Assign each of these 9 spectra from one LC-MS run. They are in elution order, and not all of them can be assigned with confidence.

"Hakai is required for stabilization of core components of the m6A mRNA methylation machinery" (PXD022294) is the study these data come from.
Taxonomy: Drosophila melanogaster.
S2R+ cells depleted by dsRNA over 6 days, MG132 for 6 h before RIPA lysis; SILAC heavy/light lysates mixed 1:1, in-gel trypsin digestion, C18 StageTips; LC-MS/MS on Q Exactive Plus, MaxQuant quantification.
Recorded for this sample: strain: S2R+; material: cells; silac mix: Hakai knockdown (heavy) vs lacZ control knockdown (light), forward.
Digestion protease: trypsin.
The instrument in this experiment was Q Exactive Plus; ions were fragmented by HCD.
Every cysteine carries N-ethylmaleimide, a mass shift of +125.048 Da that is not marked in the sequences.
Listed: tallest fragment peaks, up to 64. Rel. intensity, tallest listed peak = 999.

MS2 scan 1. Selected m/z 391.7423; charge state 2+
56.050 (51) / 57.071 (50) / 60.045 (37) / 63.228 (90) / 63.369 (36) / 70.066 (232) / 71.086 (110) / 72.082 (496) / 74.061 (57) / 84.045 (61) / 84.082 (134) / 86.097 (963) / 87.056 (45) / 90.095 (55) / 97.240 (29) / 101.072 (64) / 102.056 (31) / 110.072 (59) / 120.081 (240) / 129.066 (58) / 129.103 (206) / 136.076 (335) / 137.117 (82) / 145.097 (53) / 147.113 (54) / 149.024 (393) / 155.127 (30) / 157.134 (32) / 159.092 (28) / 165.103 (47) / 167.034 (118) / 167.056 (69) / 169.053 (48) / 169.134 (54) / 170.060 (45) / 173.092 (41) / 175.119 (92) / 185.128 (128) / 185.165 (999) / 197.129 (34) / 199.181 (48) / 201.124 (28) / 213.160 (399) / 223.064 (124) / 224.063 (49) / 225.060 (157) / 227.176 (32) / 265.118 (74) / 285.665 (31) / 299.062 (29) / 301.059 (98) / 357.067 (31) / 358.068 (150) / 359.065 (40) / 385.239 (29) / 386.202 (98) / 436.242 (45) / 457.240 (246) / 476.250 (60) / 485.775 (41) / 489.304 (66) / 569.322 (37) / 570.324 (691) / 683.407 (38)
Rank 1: none found

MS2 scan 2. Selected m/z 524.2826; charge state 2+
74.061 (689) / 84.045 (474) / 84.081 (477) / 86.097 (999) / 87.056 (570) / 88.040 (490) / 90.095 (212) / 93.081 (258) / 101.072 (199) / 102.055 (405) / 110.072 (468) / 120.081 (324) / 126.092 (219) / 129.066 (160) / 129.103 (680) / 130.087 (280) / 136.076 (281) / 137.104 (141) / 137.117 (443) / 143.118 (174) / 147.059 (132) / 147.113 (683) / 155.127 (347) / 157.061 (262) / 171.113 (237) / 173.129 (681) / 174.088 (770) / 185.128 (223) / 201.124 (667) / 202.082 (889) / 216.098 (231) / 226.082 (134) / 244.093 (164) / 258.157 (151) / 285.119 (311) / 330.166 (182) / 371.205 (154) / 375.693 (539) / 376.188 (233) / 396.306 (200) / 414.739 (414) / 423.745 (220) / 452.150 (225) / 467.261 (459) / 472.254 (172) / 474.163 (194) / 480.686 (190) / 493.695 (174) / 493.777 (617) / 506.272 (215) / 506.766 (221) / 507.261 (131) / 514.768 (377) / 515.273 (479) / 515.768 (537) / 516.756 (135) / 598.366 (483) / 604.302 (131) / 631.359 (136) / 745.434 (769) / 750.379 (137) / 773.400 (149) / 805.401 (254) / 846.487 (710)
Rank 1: none found

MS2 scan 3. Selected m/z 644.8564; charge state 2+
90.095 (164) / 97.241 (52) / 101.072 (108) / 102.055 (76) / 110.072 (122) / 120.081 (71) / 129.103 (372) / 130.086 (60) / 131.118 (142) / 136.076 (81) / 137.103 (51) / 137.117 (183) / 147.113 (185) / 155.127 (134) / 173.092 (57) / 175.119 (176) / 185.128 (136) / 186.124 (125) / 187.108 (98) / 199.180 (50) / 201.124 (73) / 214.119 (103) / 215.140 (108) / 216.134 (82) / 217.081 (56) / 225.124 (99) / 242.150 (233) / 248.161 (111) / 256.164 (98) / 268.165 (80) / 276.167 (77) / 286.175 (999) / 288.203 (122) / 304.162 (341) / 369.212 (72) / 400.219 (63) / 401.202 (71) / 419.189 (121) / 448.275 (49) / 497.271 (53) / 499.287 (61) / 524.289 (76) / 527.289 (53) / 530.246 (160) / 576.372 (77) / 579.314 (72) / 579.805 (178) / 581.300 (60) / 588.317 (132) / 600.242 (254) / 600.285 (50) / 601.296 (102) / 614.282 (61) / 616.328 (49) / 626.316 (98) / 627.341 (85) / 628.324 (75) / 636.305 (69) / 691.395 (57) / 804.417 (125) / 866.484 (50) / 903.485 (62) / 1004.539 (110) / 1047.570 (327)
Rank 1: IQNELDKSLTK (90%)
Calculated mass: 1287.7034 Da
Bond coverage: 7 of 10
Fragment ions:
147.113  y1 +K
248.161  y2 +T
448.275  y4 +SL
576.372  y5 +K
691.395  y6 +D
1047.570  y9 +NEL
524.289  y9++
588.317  y10++ +Q
242.150  b2 +IQ
129.103  y1-H2O
130.086  y1-NH3
579.314  y10-H2O++
579.805  y10-NH3++
225.124  b2-NH3
101.072  Q immonium
102.055  E immonium

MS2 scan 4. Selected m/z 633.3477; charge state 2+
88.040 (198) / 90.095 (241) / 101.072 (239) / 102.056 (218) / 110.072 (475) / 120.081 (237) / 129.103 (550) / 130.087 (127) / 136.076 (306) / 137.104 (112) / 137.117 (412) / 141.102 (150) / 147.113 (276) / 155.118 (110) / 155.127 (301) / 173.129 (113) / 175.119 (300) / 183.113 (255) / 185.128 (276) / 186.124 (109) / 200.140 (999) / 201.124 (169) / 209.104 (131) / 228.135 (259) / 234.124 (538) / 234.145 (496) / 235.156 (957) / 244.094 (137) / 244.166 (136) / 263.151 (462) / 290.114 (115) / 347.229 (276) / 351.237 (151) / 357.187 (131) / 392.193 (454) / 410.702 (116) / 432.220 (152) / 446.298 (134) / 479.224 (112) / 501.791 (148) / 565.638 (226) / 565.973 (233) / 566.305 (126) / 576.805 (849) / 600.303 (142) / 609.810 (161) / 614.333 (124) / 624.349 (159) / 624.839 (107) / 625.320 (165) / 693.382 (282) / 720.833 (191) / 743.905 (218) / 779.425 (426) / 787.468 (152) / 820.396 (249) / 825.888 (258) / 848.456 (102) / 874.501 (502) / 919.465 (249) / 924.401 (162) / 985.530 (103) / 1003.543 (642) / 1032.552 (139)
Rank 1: unassigned

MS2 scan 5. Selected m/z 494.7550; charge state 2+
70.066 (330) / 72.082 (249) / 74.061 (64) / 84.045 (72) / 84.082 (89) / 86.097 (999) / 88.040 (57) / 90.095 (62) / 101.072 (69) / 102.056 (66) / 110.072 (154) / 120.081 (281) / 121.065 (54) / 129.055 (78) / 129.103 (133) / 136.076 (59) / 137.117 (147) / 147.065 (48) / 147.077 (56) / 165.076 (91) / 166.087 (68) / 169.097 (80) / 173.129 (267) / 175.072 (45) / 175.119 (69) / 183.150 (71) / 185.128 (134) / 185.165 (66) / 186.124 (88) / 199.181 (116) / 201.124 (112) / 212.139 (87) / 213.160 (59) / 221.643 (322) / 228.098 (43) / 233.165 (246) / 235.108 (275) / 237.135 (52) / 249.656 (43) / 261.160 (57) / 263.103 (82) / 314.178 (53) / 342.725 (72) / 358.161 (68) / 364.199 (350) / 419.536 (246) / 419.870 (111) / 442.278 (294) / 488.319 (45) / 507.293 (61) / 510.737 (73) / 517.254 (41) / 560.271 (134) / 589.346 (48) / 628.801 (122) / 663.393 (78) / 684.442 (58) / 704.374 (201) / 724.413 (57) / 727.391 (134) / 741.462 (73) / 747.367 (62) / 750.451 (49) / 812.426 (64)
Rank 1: no peptide assigned

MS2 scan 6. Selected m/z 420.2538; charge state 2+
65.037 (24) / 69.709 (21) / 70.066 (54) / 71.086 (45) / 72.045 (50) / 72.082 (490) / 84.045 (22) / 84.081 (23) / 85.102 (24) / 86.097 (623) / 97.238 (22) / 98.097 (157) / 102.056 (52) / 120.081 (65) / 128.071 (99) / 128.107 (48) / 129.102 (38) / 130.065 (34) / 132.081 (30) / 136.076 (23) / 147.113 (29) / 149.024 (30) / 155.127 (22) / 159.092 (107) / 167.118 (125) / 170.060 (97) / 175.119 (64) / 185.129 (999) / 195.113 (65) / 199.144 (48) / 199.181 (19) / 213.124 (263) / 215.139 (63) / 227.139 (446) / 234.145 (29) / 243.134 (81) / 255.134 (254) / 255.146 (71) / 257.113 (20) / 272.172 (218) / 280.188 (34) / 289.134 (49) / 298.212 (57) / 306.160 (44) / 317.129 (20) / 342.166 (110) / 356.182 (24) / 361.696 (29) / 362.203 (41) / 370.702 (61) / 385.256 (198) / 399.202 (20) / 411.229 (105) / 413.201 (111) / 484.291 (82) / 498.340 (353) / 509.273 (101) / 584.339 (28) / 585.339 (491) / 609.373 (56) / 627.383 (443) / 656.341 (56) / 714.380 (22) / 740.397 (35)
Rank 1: no confident match

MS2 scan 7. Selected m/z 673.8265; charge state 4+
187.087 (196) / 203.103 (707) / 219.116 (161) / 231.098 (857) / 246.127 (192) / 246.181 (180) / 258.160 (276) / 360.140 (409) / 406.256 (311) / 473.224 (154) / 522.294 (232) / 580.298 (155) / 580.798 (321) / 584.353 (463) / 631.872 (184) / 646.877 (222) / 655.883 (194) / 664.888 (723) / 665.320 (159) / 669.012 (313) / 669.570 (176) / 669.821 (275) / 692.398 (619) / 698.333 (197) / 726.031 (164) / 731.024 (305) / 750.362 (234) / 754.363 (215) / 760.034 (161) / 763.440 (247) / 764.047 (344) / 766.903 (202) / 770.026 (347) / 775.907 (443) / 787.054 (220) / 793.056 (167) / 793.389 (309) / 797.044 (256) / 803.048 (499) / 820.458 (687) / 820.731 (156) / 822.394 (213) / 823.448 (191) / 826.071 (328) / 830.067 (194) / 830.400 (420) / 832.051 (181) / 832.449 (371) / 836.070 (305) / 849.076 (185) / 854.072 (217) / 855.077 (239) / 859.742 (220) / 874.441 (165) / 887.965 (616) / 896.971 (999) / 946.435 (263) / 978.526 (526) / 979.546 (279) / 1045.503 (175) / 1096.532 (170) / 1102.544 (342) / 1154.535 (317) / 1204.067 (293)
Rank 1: not identified

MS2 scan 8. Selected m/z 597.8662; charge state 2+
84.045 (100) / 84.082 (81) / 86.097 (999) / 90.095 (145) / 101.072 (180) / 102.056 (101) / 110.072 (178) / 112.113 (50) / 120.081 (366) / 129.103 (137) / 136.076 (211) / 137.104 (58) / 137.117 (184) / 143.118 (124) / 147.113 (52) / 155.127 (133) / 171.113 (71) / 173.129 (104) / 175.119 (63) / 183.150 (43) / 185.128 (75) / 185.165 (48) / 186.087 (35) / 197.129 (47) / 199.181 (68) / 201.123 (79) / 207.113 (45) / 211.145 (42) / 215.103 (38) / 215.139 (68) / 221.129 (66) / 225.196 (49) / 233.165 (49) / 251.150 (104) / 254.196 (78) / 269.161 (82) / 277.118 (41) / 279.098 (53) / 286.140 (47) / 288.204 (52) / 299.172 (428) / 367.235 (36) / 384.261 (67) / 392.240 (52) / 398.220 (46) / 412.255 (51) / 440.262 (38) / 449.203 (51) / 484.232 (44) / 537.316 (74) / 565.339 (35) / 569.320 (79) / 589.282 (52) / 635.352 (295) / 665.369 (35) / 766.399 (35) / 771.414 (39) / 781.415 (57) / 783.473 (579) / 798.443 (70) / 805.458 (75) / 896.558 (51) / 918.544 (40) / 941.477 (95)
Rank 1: IGQIPVELLGR (45%) or other (55%)
Fragment ions:
175.119  y1 +R
783.473  y7
392.240  y7++
896.558  y8 +I
171.113  b2 +IG
299.172  b3 +Q
412.255  b4 +I
143.118  a2
384.261  a4
84.045  E-H2O immonium
86.097  L/I immonium
101.072  Q immonium
102.056  E immonium

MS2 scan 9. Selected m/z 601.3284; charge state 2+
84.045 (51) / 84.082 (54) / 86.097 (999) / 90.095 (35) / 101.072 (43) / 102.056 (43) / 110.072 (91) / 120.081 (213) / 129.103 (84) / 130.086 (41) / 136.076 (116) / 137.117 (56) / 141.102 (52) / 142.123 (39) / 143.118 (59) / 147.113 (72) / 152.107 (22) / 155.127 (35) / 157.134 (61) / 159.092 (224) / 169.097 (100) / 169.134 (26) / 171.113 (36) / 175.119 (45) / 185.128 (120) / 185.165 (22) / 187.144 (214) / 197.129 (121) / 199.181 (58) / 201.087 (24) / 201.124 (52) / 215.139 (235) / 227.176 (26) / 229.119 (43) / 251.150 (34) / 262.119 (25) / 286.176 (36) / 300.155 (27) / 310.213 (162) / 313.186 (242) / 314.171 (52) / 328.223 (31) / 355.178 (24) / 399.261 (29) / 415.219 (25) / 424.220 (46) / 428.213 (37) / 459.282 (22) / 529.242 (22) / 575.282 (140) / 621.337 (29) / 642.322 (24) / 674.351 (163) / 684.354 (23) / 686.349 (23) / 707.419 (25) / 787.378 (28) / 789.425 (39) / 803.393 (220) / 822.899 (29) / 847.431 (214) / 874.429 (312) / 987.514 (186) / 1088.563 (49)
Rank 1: no reliable match